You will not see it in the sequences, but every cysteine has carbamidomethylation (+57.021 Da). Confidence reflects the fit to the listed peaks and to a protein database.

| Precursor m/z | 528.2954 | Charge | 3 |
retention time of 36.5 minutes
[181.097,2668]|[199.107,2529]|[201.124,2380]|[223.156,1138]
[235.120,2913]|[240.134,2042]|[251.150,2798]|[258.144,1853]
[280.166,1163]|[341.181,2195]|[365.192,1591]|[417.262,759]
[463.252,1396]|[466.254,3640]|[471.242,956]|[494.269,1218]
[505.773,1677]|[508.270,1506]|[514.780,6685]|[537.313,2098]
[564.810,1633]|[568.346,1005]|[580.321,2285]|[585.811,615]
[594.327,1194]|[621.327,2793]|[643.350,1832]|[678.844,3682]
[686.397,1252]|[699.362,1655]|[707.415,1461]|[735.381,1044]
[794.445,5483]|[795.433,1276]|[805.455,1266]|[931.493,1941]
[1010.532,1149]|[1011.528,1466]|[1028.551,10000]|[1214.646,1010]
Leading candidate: PTVASVPHSIINGYK
Certainty: high
Calculated monoisotopic mass: 1581.8515 Da
Precursor error: +8.1 ppm
Share of listed intensity explained: 63%
Cleavages seen: 8 of 14
Measured neutral mass: 1581.864 Da
Residues the ladder does not order: P1-T2, S5-V6, I11-K15
Marked peaks: 181.097 = b2-H2O, 199.107 = b2, 201.124 = int(TV), 235.120 = int(PH), 240.134 = int(VAS-H2O), 258.144 = int(VAS), 280.166 = b3-H2O, 466.254 = y8(2+), 505.773 = y9-H2O(2+), 514.780 = y9(2+), 537.313 = b6-H2O, 594.327 = y5, 643.350 = y12(2+), 707.415 = y6, 794.445 = y7, 931.493 = y8, 1010.532 = y9-H2O, 1011.528 = y9-NH3, 1028.551 = y9, 1214.646 = y11

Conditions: Sample from Homo sapiens. Sample conditions: run type: fraction series; material: cell lysate tryptic digest; method: 2D SCX-RP UHPLC-MS/MS, short gradients; fraction: SCX 100 mM salt step. The peptide ions were fragmented by HCD.